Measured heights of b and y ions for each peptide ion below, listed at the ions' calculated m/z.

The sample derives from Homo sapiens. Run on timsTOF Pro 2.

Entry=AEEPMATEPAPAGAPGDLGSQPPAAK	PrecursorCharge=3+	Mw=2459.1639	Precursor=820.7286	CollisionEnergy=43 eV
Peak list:
386.240 ... 5791 = y4
483.293 ... 10000 = y5
569.299 ... 633 = y12++
604.817 ... 8638 = y13++
611.351 ... 3037 = y6
629.260 ... 5317 = b6
698.383 ... 5000 = y7
717.373 ... 6172 = y16++
755.405 ... 3987 = y8
859.350 ... 3291 = b8
865.939 ... 3545 = y19++
868.489 ... 1519 = y9
983.516 ... 3259 = y10
1027.440 ... 823 = b10
1124.493 ... 1677 = b11
1137.590 ... 3005 = y12
1265.648 ... 949 = y14
1323.589 ... 2627 = b14
$$$$

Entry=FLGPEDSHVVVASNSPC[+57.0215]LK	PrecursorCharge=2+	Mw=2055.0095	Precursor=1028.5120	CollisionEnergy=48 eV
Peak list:
517.280 ... 5298 = y4
544.277 ... 5469 = b5
805.387 ... 4871 = y7
876.424 ... 3162 = y8
883.394 ... 10000 = b8
975.493 ... 4358 = y9
982.463 ... 6753 = b9
1074.561 ... 5898 = y10
1081.531 ... 7690 = b10
1173.630 ... 4700 = y11
$$$$

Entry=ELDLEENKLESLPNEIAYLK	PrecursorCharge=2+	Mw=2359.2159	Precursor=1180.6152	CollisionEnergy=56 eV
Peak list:
358.161 ... 4854 = b3
423.260 ... 10000 = y3
600.288 ... 3689 = b5
607.381 ... 4758 = y5
729.330 ... 7329 = b6
947.520 ... 4902 = y8
1084.552 ... 5098 = b9
1147.636 ... 3979 = y10
1276.678 ... 2671 = y11
1413.711 ... 3301 = b12
$$$$

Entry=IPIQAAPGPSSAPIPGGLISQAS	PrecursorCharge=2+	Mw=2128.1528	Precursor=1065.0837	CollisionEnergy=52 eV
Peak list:
392.178 ... 5493 = y4
452.287 ... 3647 = b4
505.262 ... 3965 = y5
523.324 ... 4595 = b5
594.361 ... 1171 = b6
618.346 ... 2522 = y6
748.435 ... 3694 = b8
829.441 ... 10000 = y9
932.520 ... 3198 = b10
1019.552 ... 3064 = b11
1039.578 ... 946 = y11
1090.589 ... 4009 = b12
1110.615 ... 3918 = y12
1187.642 ... 5317 = b13
1300.726 ... 1892 = b14
1438.754 ... 1711 = y16
1535.806 ... 586 = y17
$$$$

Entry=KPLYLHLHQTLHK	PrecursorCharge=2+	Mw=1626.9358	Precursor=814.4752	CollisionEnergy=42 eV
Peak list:
397.256 ... 5278 = y3
498.303 ... 8638 = y4
615.386 ... 4641 = b5
626.362 ... 5361 = y5
763.421 ... 6401 = y6
865.529 ... 7041 = b7
876.505 ... 7759 = y7
1013.564 ... 10000 = y8
1130.647 ... 2959 = b9
1231.695 ... 2881 = b10
1289.711 ... 2080 = y10
$$$$

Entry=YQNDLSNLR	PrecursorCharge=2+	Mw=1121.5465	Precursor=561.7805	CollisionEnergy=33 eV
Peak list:
489.278 ... 2703 = y4
602.362 ... 3887 = y5
634.283 ... 4124 = b5
717.389 ... 10000 = y6
831.432 ... 7158 = y7
959.490 ... 1042 = y8
$$$$